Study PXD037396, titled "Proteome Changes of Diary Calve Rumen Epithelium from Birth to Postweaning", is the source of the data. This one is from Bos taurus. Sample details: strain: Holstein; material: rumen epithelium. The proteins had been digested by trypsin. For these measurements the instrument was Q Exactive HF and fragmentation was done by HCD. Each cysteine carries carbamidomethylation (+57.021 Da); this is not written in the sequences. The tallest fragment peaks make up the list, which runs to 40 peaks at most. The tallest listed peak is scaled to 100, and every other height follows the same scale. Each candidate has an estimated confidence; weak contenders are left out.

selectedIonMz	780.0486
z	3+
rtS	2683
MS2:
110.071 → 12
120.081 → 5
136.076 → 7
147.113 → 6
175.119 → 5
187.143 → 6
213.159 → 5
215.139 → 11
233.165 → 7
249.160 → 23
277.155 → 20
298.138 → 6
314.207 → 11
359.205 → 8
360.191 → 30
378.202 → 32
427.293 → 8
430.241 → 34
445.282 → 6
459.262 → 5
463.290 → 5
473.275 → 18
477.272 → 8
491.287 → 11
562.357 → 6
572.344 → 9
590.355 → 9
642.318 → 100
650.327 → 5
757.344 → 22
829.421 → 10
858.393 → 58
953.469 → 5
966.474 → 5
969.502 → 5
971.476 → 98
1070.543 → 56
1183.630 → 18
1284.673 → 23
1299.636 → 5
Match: APEIHLDAPDVDVHGPDWNLK
P(correct): 60%
Peak annotations:
immonium H 110.071
y(1) 147.113
b(3) 298.138
y(7) 829.421
y(8) 966.474